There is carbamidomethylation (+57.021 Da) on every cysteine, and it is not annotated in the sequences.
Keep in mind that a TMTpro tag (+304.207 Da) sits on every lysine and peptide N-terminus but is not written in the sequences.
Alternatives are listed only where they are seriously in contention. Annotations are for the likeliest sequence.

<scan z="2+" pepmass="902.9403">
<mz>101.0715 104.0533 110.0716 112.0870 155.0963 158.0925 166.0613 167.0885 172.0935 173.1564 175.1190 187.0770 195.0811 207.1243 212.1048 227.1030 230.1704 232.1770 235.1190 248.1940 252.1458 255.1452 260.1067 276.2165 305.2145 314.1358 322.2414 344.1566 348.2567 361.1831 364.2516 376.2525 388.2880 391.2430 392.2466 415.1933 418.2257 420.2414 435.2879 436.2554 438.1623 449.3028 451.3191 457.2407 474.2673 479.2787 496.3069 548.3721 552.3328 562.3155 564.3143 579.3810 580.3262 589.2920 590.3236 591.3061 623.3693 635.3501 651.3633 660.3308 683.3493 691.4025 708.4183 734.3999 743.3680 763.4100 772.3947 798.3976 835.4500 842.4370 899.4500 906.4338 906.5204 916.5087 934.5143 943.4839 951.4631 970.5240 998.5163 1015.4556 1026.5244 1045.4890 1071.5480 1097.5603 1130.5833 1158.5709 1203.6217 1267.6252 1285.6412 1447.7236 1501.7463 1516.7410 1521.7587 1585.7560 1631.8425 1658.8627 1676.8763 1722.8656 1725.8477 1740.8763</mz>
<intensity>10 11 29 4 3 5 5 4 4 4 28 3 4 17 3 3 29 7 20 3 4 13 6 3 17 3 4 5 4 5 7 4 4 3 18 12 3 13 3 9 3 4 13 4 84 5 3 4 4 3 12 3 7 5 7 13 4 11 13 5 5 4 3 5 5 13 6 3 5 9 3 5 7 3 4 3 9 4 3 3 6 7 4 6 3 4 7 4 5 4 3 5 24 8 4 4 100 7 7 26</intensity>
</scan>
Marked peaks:
- 175.1190: y1 +R
- 361.1831: y3 +GE
- 474.2673: y4 +L
- 589.2920: y5 +D
- 660.3308: y6 +A
- 906.4338: y8 +VM[Oxidation]
- 392.2466: b1 +S
- 479.2787: b2 +S
- 580.3262: b3 +T
- 651.3633: b4 +A
- 798.3976: b5 +M[Oxidation]
- 899.4500: b6 +T
- 998.5163: b7 +V
- 158.0925: y1-NH3
- 344.1566: y3-NH3
- 457.2407: y4-NH3
- 743.3680: y7-CH4SO
- 842.4370: y8-CH4SO
- 943.4839: y9-CH4SO
- 562.3155: b3-H2O
- 734.3999: b5-CH4SO
- 835.4500: b6-CH4SO
- 934.5143: b7-CH4SO
- 364.2516: a1
- 552.3328: a3
- 623.3693: a4
- 970.5240: a7
- 104.0533: imm(M)
- 112.0870: imm(R-NH3)
- 305.2145: whole tag
Putative peptide: SSTAM[Oxidation]TVM[Oxidation]ADLGER
Chance of being right: 99%
Monoisotopic mass: 1803.8667 Da; Mass error: -0.4 ppm; Intensity explained: 32%; Bond coverage: 12 of 13; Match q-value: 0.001; Species: Homo sapiens; Neutral mass: 1803.866 Da

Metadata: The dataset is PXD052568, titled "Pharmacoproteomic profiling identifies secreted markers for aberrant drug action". The sample derives from Homo sapiens. Experimental condition: strain: HepaRG. Protease for the digest: trypsin.